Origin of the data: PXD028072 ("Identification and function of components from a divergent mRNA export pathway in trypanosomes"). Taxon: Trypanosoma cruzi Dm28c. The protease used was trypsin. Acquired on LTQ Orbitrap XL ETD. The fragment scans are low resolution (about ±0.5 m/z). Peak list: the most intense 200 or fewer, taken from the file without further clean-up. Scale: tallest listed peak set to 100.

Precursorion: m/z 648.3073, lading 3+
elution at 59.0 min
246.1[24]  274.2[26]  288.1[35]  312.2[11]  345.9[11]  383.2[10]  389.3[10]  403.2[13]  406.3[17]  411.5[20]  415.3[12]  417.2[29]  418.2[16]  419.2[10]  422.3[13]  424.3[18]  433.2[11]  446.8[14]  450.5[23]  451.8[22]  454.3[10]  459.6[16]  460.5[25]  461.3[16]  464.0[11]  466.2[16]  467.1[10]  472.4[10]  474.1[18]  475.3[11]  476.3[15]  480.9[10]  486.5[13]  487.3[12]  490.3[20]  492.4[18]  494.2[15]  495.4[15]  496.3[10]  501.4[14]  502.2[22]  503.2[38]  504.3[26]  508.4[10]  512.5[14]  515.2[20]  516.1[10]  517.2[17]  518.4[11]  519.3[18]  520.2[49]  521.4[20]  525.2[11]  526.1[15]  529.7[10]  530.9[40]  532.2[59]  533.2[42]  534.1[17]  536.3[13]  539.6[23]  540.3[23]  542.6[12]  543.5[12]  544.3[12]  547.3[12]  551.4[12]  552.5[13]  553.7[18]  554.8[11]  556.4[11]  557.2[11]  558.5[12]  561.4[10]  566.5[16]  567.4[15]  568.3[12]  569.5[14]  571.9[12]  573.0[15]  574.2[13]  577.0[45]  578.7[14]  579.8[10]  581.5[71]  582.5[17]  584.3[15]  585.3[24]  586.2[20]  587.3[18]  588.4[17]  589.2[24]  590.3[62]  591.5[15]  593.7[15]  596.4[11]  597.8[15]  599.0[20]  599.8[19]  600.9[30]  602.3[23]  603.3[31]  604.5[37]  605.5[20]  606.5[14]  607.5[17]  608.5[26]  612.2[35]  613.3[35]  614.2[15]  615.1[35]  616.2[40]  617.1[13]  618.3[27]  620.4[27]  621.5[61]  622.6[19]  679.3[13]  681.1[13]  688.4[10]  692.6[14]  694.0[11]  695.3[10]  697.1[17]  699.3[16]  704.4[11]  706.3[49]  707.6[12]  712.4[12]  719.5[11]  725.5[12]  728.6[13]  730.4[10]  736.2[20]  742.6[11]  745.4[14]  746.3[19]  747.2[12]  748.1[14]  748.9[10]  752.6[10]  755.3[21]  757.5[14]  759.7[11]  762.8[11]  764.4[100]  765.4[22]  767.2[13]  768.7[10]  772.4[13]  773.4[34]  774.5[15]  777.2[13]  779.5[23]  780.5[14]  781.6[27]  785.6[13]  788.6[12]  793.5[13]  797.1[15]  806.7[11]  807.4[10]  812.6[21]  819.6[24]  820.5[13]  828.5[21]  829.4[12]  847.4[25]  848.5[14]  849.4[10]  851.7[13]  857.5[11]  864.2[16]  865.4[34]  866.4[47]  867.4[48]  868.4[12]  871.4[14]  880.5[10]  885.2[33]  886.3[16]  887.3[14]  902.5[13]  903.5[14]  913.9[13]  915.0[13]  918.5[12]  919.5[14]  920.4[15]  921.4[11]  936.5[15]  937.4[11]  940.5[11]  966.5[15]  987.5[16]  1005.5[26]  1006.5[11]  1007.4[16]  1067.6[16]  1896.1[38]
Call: [Delta:H(2)C(2)]-EKQVMMFSATMTDELR
Estimated confidence: 65%
Other possibilities: another sequence or form, 35%
Precursor neutral mass: 1941.900 Da
Fragment ions:
* 288.1 = y2 +LR
* 417.2 = y3 +E
* 532.2 = y4 +D
* 764.4 = y6 +MT
* 865.4 = y7 +T
* 936.5 = y8 +A
* 512.5 = y9++ +S
* 773.4 = b6
* 920.4 = b7 +F
* 1007.4 = b8 +S
* 590.3 = b10++ +AT
* 706.3 = b12++ +MT
* 828.5 = b14++ +DE
* 885.2 = b15++ +L
* 515.2 = y4-NH3
* 746.3 = y6-H2O
* 494.2 = b4-NH3
* 530.9 = b9-H2O++
* 581.5 = b10-H2O++
* 747.2 = y6-H2O isotope
* 765.4 = y6 isotope
* 774.5 = b6 isotope
* 921.4 = b7 isotope
* 937.4 = y8 isotope